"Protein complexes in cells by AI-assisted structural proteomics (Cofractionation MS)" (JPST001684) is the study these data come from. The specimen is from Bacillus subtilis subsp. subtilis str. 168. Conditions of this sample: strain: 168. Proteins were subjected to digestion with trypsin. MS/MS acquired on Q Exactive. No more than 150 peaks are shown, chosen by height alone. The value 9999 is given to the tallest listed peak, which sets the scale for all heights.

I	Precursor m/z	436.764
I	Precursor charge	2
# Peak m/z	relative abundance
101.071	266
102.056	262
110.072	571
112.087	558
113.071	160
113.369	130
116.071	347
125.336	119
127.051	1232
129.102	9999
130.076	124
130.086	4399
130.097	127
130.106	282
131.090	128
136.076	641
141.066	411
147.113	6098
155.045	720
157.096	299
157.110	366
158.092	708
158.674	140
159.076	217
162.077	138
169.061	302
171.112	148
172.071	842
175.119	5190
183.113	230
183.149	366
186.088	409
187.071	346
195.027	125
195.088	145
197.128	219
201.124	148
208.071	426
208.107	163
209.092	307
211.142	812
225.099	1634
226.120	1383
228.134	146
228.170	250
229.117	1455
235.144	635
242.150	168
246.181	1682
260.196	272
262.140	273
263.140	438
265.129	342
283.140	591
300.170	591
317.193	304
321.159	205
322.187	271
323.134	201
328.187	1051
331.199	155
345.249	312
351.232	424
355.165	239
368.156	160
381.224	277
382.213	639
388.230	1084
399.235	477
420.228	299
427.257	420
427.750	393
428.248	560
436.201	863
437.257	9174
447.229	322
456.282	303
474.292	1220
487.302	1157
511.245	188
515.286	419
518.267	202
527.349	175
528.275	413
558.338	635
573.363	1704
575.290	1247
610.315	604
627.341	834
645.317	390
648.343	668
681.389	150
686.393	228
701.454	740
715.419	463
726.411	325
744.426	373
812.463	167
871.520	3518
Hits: no confident match
Observed mass: 871.513 Da